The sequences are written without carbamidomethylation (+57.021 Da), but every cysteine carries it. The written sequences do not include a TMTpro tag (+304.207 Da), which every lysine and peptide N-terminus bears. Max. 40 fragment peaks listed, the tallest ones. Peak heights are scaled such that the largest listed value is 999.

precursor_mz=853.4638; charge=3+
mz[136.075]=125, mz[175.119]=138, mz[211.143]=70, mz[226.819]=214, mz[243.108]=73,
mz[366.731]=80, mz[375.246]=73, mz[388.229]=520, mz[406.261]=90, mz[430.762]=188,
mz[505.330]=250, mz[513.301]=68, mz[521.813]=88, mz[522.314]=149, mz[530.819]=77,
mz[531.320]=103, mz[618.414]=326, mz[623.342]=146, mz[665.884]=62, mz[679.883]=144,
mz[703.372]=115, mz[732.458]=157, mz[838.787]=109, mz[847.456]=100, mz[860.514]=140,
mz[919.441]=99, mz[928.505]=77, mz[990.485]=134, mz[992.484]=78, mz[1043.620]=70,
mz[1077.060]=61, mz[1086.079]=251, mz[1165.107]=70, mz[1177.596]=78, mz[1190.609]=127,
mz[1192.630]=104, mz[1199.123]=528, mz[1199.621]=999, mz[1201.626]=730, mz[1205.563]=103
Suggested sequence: none found
Observed mass: 2557.370 Da

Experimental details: The digesting enzyme was trypsin. Mass spectrometer: Orbitrap Fusion Lumos.